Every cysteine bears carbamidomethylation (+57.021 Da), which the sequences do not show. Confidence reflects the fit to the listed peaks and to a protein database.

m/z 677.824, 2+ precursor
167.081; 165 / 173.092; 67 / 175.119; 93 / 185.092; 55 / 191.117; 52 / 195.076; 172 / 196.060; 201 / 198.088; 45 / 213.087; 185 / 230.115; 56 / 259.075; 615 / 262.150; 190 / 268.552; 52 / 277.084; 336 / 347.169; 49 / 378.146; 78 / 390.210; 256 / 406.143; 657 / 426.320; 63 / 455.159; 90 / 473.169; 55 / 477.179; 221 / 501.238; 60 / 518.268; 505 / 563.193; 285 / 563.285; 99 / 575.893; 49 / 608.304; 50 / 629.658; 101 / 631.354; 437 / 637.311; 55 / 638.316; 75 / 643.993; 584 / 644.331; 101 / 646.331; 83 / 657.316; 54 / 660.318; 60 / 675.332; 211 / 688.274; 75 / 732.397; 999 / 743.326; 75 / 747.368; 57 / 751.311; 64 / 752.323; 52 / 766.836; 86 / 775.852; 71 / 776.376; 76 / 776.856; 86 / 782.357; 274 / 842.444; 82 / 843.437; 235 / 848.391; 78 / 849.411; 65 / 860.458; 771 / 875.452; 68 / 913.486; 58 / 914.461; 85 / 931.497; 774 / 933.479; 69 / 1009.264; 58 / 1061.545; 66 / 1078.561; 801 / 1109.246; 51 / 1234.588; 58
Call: EM(+15.99)FAQTLQQSR
ID confidence: very strong, 99%
Formula: C56H91N17O20S
Matched intensity: 64%
Bonds covered: 9 of 10
Source protein: Transitional endoplasmic reticulum ATPase (VCP, P55072)
Protein's organism: Homo sapiens
Precursor neutral mass: 1353.633 Da
Explained peaks: y6 at 732.397 | y9 at 1078.561 | y8 at 931.497 | y7 at 860.458 | b3-H2O at 406.143 | b2-H2O at 259.075 | y4 at 518.268 | y5 at 631.354 | b2 at 277.084 | y3 at 390.210 | y7-NH3 at 843.437 | b4-H2O at 477.179 | y2 at 262.150 | b2-CH4SO at 213.087 | y1 at 175.119 | y8-NH3 at 914.461 | y7-H2O at 842.444 | y9-NH3 at 1061.545 | y4-NH3 at 501.238 | y8-H2O at 913.486 | QT internal at 230.115 | FAQ internal at 347.169

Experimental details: Taxonomy: Homo sapiens. The sample: strain: NB4; material: cells; medium: RPMI-1640; method: label-free nanoLC-MS/MS, Q Exactive, Top10 HCD. The data were collected using HCD fragmentation.